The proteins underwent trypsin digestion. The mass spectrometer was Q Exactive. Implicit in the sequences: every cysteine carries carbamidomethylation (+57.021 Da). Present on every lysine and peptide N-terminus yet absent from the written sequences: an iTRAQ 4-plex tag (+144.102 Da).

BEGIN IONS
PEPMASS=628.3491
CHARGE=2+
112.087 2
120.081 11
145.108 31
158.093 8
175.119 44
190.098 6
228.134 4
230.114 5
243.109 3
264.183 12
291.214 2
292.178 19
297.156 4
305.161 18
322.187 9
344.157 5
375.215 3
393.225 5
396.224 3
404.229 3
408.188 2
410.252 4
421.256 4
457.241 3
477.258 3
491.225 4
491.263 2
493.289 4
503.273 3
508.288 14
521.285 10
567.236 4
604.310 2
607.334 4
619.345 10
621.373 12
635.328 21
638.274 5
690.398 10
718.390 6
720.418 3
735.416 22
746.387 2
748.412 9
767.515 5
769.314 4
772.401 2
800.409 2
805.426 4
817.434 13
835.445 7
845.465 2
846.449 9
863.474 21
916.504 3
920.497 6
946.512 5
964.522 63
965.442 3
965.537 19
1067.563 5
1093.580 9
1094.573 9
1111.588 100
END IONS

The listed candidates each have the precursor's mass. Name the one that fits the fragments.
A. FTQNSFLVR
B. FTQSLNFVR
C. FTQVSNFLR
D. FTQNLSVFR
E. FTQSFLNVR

Option D.

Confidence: confident
Explained peaks: {"112.087": "immonium R-NH3", "120.081": "immonium F", "145.108": "whole tag", "158.093": "y1-NH3", "175.119": "y1", "228.134": "int(NL)", "230.114": "int(TQ)", "243.109": "int(QN)", "264.183": "a1", "292.178": "b1", "305.161": "y2-NH3", "322.187": "y2", "344.157": "int(TQN)", "375.215": "b2-H2O", "393.225": "b2", "404.229": "y3-NH3", "421.256": "y3", "457.241": "int(TQNL)", "491.263": "y4-NH3", "493.289": "a3", "503.273": "b3-H2O", "508.288": "y4", "521.285": "b3", "607.334": "a4", "619.345": "p-H2O²⁺", "621.373": "y5", "635.328": "b4", "718.390": "y6-NH3", "720.418": "a5", "735.416": "y6", "748.412": "b5", "817.434": "b6-H2O", "835.445": "b6", "845.465": "y7-H2O", "846.449": "y7-NH3", "863.474": "y7", "916.504": "b7-H2O", "946.512": "y8-H2O", "964.522": "y8"}